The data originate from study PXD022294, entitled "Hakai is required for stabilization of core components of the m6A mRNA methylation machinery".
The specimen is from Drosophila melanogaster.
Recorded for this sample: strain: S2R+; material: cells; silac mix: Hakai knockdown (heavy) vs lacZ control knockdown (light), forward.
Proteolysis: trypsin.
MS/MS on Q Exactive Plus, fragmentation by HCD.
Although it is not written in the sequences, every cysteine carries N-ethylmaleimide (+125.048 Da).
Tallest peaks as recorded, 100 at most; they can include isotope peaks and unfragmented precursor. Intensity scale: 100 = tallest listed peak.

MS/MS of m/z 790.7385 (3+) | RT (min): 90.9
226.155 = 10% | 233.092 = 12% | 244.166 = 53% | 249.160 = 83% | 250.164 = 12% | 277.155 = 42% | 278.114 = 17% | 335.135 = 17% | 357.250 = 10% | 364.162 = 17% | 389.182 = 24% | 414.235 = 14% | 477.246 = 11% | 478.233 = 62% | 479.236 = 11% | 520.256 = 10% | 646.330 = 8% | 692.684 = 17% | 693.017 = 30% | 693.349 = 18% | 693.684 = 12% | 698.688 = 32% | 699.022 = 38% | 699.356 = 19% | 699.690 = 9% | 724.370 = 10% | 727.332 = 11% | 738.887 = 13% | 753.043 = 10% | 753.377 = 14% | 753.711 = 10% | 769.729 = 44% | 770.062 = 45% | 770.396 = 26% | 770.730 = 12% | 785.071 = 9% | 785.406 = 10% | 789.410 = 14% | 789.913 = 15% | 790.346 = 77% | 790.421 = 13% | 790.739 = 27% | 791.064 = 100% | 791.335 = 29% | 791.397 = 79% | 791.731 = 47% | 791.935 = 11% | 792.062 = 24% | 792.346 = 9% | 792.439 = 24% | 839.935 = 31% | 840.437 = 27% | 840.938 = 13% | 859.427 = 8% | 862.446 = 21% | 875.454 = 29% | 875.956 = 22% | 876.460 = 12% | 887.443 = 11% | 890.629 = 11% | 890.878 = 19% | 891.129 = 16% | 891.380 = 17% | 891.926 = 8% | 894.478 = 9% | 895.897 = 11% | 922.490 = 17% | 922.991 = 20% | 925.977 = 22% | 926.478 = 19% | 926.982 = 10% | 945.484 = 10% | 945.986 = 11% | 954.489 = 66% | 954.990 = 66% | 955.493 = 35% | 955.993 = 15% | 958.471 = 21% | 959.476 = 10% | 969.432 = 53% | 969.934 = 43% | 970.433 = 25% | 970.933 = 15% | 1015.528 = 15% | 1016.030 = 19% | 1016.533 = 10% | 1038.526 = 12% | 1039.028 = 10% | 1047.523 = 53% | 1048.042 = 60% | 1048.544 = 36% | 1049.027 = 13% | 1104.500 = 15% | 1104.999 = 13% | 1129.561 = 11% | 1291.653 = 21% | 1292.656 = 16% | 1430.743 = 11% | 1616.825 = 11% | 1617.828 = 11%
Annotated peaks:
- y4, 478.233
- y6, 724.370
- y8, 958.471
- y11, 1291.653
- y11++, 646.330
- y13++, 738.887
- y15++, 839.935
- y16++, 875.454
- y17++, 925.977
- y18++, 954.489
- y19++, 1047.523
- y19+++, 698.688
- y20+++, 753.043
- b2, 277.155
- b4, 520.256
- y4-CH4SO, 414.235
- y8-CH4SO, 894.478
- y18-CH4SO++, 922.490
- y18-H2O++, 945.484
- y19-CH4SO++, 1015.528
- y19-H2O++, 1038.526
- a2, 249.160
- precursor+++, 790.739
- a2 M+1, 250.164
- y4 M+1, 479.236
- y19+++ M+1, 699.022
- y19+++ M+2, 699.356
- y19+++ M+3, 699.690
- y20+++ M+1, 753.377
- y20+++ M+2, 753.711
- y15++ M+1, 840.437
- y15++ M+2, 840.938
- y16++ M+1, 875.956
- y16++ M+2, 876.460
- y18-CH4SO++ M+1, 922.991
- y17++ M+1, 926.478
- y17++ M+2, 926.982
- y18-H2O++ M+1, 945.986
- y18++ M+1, 954.990
- y18++ M+2, 955.493
- y18++ M+3, 955.993
- y8 M+1, 959.476
- y19-CH4SO++ M+1, 1016.030
- y19-CH4SO++ M+2, 1016.533
- y19-H2O++ M+1, 1039.028
- y11 M+1, 1292.656
Leading candidate: IYWGTATTGKPHVAYFVPM[Oxidation]SK
Conf.: 0.99
PTMs: oxidation on M19; Monoisotopic mass: 2369.1878 Da; Explained intensity: 45%; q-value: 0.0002; Protein: Tyrosine--tRNA ligase (TyrRS, Q9VV60); Residues: 37-57; Organism: Drosophila melanogaster; Neutral mass: 2369.194 Da